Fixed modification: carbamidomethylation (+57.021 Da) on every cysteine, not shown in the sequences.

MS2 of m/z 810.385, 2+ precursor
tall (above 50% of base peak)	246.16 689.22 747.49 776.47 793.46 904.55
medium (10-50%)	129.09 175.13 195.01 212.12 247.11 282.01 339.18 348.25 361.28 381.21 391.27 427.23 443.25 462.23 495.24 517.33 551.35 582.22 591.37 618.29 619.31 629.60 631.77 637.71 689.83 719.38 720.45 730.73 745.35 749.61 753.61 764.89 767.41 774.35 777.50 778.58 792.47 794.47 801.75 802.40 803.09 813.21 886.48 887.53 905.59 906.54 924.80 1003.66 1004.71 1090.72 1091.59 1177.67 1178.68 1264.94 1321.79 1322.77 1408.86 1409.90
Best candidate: NPSGSSSVQGTTGVDAR - 0.99
Formula: C63H106N22O28
Intensity explained: 53%
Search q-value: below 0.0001
Protein match: Uncharacterized protein (TGME49_201760, A0A125YUC9)
Residues: 226-242
Protein's organism: Toxoplasma gondii
Residues the ladder does not order: G13-V14
Fragment annotation: 904.55 [y9], 776.47 [y8], 246.16 [y2], 1090.72 [y11], 905.59 [y9 13C], 777.50 [y8 13C], 753.61 [y16^2], 212.12 [b2], 175.13 [y1], 1321.79 [y14], 1177.67 [y12], 801.75 [precursor-18^2], 1003.66 [y10], 887.53 [y9-17], 618.29 [y6], 517.33 [y5], 1408.86 [y15], 339.18 [b4-17], 1004.71 [y10 13C], 1409.90 [y15 13C], 361.28 [y3], 1178.68 [y12 13C], 195.01 [b2-17], 719.38 [y7], 1322.77 [y14 13C], 1091.59 [y11 13C], 886.48 [y9-18], 282.01 [b3-17], 443.25 [b5], 1264.94 [y13]

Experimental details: The sample was taken from Toxoplasma gondii. The digesting enzyme was trypsin. Instrument of acquisition: Orbitrap Eclipse. MS2 resolution: low (0.5 m/z tolerance).